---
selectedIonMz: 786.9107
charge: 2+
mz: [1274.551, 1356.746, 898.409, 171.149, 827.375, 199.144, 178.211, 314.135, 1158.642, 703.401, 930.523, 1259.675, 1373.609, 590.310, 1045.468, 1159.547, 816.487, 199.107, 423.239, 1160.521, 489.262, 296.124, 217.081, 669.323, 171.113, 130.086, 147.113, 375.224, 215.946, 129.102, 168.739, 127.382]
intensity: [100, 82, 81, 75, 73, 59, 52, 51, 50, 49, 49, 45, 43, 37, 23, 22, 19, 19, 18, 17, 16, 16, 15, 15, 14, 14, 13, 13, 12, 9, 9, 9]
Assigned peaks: 147.113: y1 +K, 375.224: y3 +LD, 489.262: y4 +N, 590.310: y5 +T, 703.401: y6 +L, 816.487: y7 +L, 930.523: y8 +N, 1158.642: y10 +DL, 1259.675: y11 +T, 1356.746: y12 +P, 217.081: b2 +TD, 314.135: b3 +P, 129.102: y1-H2O, 130.086: y1-NH3, 296.124: b3-H2O, 171.113: internal PT-CO, 199.107: internal PT
Likeliest peptide: TDPTDLNLLTNLDK, 99%
Chemical formula: C67H113N17O26; Calculated mass: 1571.8043 Da; Error: +1.6 ppm; Explained intensity: 46%; Bonds covered: 10 of 13; Taxon: Trichoplusia ni; Precursor neutral mass: 1571.807 Da

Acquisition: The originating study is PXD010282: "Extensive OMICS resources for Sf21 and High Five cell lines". The study covers Spodoptera frugiperda and Trichoplusia ni. Recorded for this sample: strain: High Five; material: cells; extract: tryptic peptides, high pH reversed-phase prefractionated; method: MaxQuant Andromeda peak list, HCD FTMS. Protein cleavage by trypsin. These are deconvoluted peaks, so an ion of higher charge, the precursor included, can appear at its 1+ m/z.